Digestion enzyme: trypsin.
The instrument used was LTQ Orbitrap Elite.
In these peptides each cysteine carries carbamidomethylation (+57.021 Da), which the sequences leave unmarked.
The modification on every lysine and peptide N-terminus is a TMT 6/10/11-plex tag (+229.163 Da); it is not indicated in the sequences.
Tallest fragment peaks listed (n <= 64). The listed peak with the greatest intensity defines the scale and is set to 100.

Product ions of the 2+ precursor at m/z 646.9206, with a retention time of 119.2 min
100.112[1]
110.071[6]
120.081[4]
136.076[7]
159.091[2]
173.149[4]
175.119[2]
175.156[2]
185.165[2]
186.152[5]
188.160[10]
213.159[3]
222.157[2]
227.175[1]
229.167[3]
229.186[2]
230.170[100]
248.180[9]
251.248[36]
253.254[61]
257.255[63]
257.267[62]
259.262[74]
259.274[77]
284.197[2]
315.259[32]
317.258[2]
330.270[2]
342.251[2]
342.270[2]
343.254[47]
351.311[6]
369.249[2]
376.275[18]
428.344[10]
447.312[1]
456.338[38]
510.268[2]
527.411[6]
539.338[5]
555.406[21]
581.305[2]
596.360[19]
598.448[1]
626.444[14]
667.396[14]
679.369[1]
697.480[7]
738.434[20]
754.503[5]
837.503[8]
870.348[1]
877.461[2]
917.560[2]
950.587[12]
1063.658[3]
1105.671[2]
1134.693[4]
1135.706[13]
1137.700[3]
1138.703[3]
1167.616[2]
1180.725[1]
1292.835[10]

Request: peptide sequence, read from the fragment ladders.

Since the precursor at m/z 646.9206 has charge 2+, its neutral mass is 1291.827 Da.

y series, C-terminal end first, starting from the mass of water plus a proton (19.018):
y1 376.275: +357.257 = K(+229.16)
y2 539.338: +163.063 = Y
y3 596.360: +57.022 = G
y4 667.396: +71.036 = A
y5 738.434: +71.038 = A
y6 837.503: +99.069 = V
y7 950.587: +113.084 = L/I
How far from the last y ion to MH+? 342.25 = L/I with the terminal +229.16

Start at 1.007 (a proton) and follow the b series from the N-terminus:
b1 343.254: +342.247 = L/I with the terminal +229.16
b2 456.338: +113.084 = L/I
b3 555.406: +99.068 = V
b4 626.444: +71.038 = A
b5 697.480: +71.036 = A
b6 754.503: +57.023 = G
b7 917.560: +163.057 = Y
Difference between MH+ less water and the last b ion: 357.26 = K(+229.16)

This spectrum was matched to LLVAAGYK, which has a computed mass of 1291.827 Da. These steps cannot tell L from I.

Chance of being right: 0.99
Matched peaks:
imm Y 136.08
tag ion 230.17
internal-LVA 284.20
a1 315.26
b1 343.25
y1 376.28
a2 428.34
b2 456.34
a3 527.41
y2 539.34
b3 555.41
y3 596.36
a4 598.45
b4 626.44
y4 667.40
b5 697.48
y5 738.43
b6 754.50
y6 837.50
b7 917.56
y7 950.59
precursor 1292.84